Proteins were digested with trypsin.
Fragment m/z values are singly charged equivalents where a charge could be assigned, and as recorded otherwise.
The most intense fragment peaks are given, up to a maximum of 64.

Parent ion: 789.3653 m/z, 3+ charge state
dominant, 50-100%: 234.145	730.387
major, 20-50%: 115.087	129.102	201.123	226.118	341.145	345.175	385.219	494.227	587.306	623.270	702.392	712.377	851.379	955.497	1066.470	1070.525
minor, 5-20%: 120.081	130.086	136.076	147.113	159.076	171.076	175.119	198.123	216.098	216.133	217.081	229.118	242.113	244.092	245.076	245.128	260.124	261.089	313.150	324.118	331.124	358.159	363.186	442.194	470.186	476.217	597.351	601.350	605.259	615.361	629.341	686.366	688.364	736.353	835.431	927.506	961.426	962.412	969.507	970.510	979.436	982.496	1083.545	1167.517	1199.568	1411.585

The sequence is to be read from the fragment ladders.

Given a precursor m/z of 789.3653 and a charge of 3+, the neutral mass equals 2365.074 Da.

For the y series, read from the C-terminus and start from water plus a proton (19.018):
y1 147.113: +128.095 = K
y2 234.145: +87.032 = S
y3 363.186: +129.041 = E
y4 494.227: +131.041 = M
y5 623.270: +129.043 = E
y6 736.353: +113.083 = L/I
y7 851.379: +115.026 = D
y8 979.436: +128.057 = Q
y9 1066.470: +87.034 = S
y10 1167.517: +101.047 = T
y12 1411.585: +244.068 = a gap consistent with D + E
Step from the last y ion to MH+: 954.50 = an unresolved gap

Beginning at a proton (1.007), read the b ions from the N-terminus:
b2 229.118: +228.111 = a gap consistent with D + L/I, or E + V, or M + P
b3 385.219: +156.101 = R
b5 629.341: +244.122 = a gap consistent with F + P, or L/I + M
b6 730.387: +101.046 = T
b8 955.497: +225.110 = a gap consistent with P + Q
b9 1070.525: +115.028 = D
b10 1199.568: +129.043 = E

So far the sequence reads [228.111]R[244.122]T[225.110]DETSQDLEMESK, with masses in place of the unread parts. L = Leu or Ile.

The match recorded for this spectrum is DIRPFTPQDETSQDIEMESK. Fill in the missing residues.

DI accounts for the 228.111 gap (calc. 228.111).
PF accounts for the 244.122 gap (calc. 244.121).
PQ accounts for the 225.110 gap (calc. 225.111).
Total: 2365.074 Da calculated, 2365.074 Da from the precursor.

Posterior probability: 99%
Interpreted peaks: 147.113 y1, 234.145 y2, 363.186 y3, 494.227 y4, 623.270 y5, 736.353 y6, 851.379 y7, 979.436 y8, 1066.470 y9, 1167.517 y10, 1411.585 y12, 229.118 b2, 385.219 b3, 629.341 b5, 730.387 b6, 955.497 b8, 1070.525 b9, 1199.568 b10, 129.102 y1-H2O, 130.086 y1-NH3, 216.133 y2-H2O, 345.175 y3-H2O, 476.217 y4-H2O, 605.259 y5-H2O, 961.426 y8-H2O, 962.412 y8-NH3, 712.377 b6-H2O, 201.123 a2, 702.392 a6, 927.506 a8, 198.123 int(PQ-CO), 216.098 int(SQ), 217.081 int(ES), 226.118 int(PQ), 244.092 int(QD), 245.076 int(DE), 245.128 int(PF), 261.089 int(EM), 331.124 int(SQD), 341.145 int(PQD), 358.159 int(DIE), 442.194 int(TPQD), 470.186 int(PQDE), 120.081 imm. F